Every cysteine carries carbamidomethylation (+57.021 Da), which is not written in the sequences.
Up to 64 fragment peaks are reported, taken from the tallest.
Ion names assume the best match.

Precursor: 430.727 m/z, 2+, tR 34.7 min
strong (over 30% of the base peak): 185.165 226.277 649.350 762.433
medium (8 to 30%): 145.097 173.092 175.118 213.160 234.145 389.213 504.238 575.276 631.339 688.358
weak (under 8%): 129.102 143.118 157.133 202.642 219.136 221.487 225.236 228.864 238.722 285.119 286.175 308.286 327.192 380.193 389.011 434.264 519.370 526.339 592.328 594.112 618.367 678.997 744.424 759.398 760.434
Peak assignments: a2 = 145.10, b2 = 173.09, y1 = 175.12, b3 = 286.18, y3 = 389.21, y4 = 504.24, y5 = 575.28, y6 = 688.36, y7 = 759.40
Shortlist:
1. TALADVDR - 99%
Calculated monoisotopic mass: 859.4399 Da; Cleavages seen: 6 of 7; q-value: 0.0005; From protein: RNA helicase (CHLRE_17g727700v5, A0A2K3CQR4); Location: 573-580; Species: Chlamydomonas reinhardtii; Neutral mass: 859.439 Da

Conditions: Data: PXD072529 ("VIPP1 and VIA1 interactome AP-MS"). Species in the dataset: Synechocystis sp. PCC 6803 and Chlamydomonas reinhardtii. Digitonin lysis, anti-VIPP1 (Protein A Dynabeads) or anti-FLAG M2 immunoprecipitation, SDS-PAGE, in-gel reduction, alkylation and trypsin digestion; nano-LC C18 with Orbitrap Exploris 480 FAIMS DDA or Orbitrap Astral DIA. Sample conditions: extract: co-immunoprecipitation eluate, in-gel trypsin digest. Protease: trypsin. Fragmentation mode: HCD.